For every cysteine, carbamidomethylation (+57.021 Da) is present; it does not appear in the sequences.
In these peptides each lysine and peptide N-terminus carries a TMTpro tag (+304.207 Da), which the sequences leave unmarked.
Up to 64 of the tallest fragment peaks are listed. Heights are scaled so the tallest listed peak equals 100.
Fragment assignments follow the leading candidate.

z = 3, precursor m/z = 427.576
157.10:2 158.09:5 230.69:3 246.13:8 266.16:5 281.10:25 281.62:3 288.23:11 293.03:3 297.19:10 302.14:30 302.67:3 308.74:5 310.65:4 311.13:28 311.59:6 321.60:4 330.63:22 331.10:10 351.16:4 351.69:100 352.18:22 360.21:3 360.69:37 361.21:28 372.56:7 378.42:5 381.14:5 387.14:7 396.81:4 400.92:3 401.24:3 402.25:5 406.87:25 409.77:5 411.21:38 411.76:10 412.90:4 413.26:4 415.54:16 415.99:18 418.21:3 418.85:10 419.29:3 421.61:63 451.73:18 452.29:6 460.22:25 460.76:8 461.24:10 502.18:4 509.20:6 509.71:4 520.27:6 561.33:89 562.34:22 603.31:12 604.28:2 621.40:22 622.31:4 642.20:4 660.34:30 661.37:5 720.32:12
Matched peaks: 246.13 -> y2, 361.21 -> y3, 460.22 -> y4, 230.69 -> y4(2+), 561.33 -> y5, 281.10 -> y5(2+), 660.34 -> y6, 330.63 -> y6(2+), 381.14 -> y7(2+), 520.27 -> b2, 621.40 -> b3, 720.32 -> b4, 360.69 -> b4(2+), 411.21 -> b5(2+), 460.76 -> b6(2+), 603.31 -> b3-H2O, 351.69 -> b4-H2O(2+), 451.73 -> b6-H2O(2+), 421.61 -> parent-H2O(3+), 562.34 -> y5 M+1, 622.31 -> b3 M+1, 661.37 -> y6 M+1
Top candidate: NTTVTVDAR, 0.99
PTMs: only the fixed ones; Elemental formula: C47[13C]7H94N14[15N]2O19; Calculated mass: 1279.7057 Da; Matched intensity: 64%; Cleavages seen: 6 of 8; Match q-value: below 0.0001; Precursor neutral mass: 1279.706 Da; Order taken from the database: N1-T2, A8-R9

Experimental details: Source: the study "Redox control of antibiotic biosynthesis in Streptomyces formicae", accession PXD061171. The sample originates from Streptomyces formicae. Experimental condition: material: whole-cell biomass; medium: SFM agar; time: 5 days growth. Digestion was done with trypsin. Peptides were fragmented with CID and the spectra were recorded on Orbitrap Eclipse. Fragments were measured at unit resolution, so match them within 0.5 m/z.